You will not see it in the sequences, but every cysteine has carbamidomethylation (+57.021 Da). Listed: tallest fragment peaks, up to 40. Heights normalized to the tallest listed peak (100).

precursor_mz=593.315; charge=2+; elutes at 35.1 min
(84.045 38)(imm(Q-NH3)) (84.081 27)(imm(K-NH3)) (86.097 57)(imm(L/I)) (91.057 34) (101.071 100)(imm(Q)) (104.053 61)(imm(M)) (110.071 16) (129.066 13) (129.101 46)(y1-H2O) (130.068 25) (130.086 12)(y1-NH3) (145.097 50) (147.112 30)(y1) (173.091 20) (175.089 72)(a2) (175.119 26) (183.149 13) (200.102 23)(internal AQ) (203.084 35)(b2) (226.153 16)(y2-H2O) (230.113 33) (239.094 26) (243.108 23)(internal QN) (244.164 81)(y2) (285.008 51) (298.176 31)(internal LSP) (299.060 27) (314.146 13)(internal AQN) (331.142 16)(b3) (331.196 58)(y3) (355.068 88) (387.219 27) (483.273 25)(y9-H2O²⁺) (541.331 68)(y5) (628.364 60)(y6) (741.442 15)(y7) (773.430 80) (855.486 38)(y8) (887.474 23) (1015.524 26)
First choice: MAQNLSPISPK
Certainty: 99%
Other possibilities: nothing close
Modified residues: none
Matched intensity: 62%
Backbone bonds with an ion: 8 of 10
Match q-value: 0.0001
Protein: Uncharacterized protein (NITMOv2_4842, A0A0K2GJS9)
Organism: Nitrospira moscoviensis
Measured neutral mass: 1184.615 Da

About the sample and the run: Sample from Nitrospira moscoviensis. Soluble proteins: bead/sonication lysis, TCA precipitation, urea, DTT/IAM, trypsin, high pH RP fractionation (8 fractions). Membranes: French press, ultracentrifugation, DDM solubilisation, LysC/trypsin/chymotrypsin digests, Oasis HLB. Nano-LC DDA on Q Exactive Plus, duplicate injections. Sample conditions: run type: fraction series; strain: M-1; genome: NZ_CP011801.1; material: cells; medium: NOB mineral salts medium with nitrite; setting: membrane bioreactor, steady state; extract: soluble protein fraction, high pH reversed-phase fractionated; fraction: high pH fraction 4. For digestion, trypsin was used.